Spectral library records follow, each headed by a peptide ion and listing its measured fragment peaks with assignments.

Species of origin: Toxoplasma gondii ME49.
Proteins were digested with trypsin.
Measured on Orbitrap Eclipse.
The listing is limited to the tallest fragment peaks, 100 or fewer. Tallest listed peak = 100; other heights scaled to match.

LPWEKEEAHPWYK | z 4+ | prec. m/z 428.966
644.372;100
185.165;43
531.289;28
757.456;25
416.262;22
213.160;16
593.308;15 [y4]
129.102;11 [y1-H2O]
284.140;9
256.145;7
297.159;7 [y4++]
175.119;7
159.092;7 [Imm-W]
110.071;7 [Imm-H]
310.177;6 [y2]
120.081;5
490.237;5
496.256;5 [y3]
125.071;5
910.404;4
130.086;4 [y1-NH3]
147.113;4 [y1]
627.349;4
357.176;4 [y5-NH3++]
199.181;3
706.314;3
1059.486;3 [y8]
594.302;3 [y9++]
136.076;3 [Imm-Y]
504.231;3
533.926;3 [y12+++]
240.135;2
130.065;2
501.575;2 [y11+++]
271.175;2
148.894;2
322.692;2
724.323;2
216.101;2
447.200;2
413.183;2
930.431;2
288.204;2
399.234;2
696.333;2
631.804;2
752.356;2
201.124;2
1292.298;2
882.406;2
1187.560;2
730.364;2 [y5]
470.263;2
170.061;1
244.092;1
712.357;1
227.177;1
401.203;1 [y6++]
183.150;1 [a2]
148.915;1
101.071;1
281.696;1
301.169;1
132.081;1
194.399;1
159.078;1
Probability: 99%